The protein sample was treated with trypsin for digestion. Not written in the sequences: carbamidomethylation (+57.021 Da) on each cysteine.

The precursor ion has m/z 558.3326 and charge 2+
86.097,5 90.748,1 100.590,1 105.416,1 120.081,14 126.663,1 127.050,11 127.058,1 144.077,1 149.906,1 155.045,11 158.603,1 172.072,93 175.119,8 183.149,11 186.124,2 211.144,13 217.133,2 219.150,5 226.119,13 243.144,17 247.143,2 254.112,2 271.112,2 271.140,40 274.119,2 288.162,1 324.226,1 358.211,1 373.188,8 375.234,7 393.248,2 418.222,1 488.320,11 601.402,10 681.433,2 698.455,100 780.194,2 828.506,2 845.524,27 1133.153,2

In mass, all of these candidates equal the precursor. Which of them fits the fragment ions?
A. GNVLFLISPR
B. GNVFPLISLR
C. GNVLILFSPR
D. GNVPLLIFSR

Candidate B. A count of matched b and y ions gives 4 for A, 8 for B, 4 for C and 4 for D.

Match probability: 99%
Peak annotations:
86.10,imm L/I
120.08,imm F
144.08,a2
155.05,b2-NH3
172.07,b2
175.12,y1
183.15,internal PL-CO
211.14,internal PL
219.15,internal VF-CO
243.14,a3
247.14,internal VF
254.11,b3-NH3
271.14,b3
324.23,internal PLI
358.21,y3-NH3
375.23,y3
488.32,y4
601.40,y5
681.43,y6-NH3
698.46,y6
845.52,y7